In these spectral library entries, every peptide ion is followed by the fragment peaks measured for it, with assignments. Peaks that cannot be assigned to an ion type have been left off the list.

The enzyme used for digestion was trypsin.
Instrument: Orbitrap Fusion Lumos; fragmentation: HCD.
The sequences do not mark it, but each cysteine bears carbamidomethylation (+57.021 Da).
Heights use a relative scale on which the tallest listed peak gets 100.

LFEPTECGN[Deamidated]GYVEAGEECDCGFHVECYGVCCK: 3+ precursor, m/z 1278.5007
(233.165,13) (a2)
(261.160,27) (b2)
(390.203,29) (b3)
(467.177,6) (y3)
(623.267,5) (y5)
(660.234,5) (internal PTECGN[Deamidated])
(717.345,19) (b6)
(838.327,10) (y13++)
(838.828,11) (y13++ M+1)
(877.377,14) (b7)
(934.396,7) (b8)
(1040.379,7) (y16++)
(1049.425,15) (b9)
(1133.412,11) (y18++)
(1148.763,100) (y29+++)
(1168.929,16) (y19++)
(1191.779,36) (y30+++)
(1233.448,15) (y20++)
(1269.500,10) (b11)
(1272.501,13) (precursor-H2O+++)
(1282.987,9) (y21++)
(1283.489,17) (y21++ M+1)
(1364.521,5) (y22++)
(1368.583,9) (b12)
(1393.027,16) (y23++)
(1393.526,34) (y23++ M+1)
(1450.553,8) (y24++)
(1479.056,21) (y25++)
(1497.618,8) (b13)
(1559.070,21) (y26++)
(1623.602,6) (y27++)
(1722.637,37) (y29++)
(1754.728,5) (b16)
Posterior probability: 0.98

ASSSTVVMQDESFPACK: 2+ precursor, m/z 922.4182
(120.081,5) (imm. F)
(129.103,10) (y1-H2O)
(147.113,8) (y1)
(159.077,5) (b2)
(169.097,5) (internal PA)
(173.128,4) (internal TV-CO)
(201.124,7) (internal TV)
(228.098,9) (b3-H2O)
(244.093,6) (internal QD)
(307.144,25) (y2)
(329.128,14) (internal PAC)
(378.181,8) (y3)
(416.179,8) (b5-H2O)
(457.224,5) (y4-H2O)
(475.234,100) (y4)
(515.247,9) (b6-H2O)
(533.255,4) (b6)
(622.303,13) (y5)
(709.336,12) (y6)
(838.379,12) (y7)
(953.401,10) (y8)
(1064.441,8) (y9-NH3)
(1081.462,9) (y9)
(1212.503,23) (y10)
(1311.572,20) (y11)
(1410.647,7) (y12)
Posterior probability: 0.99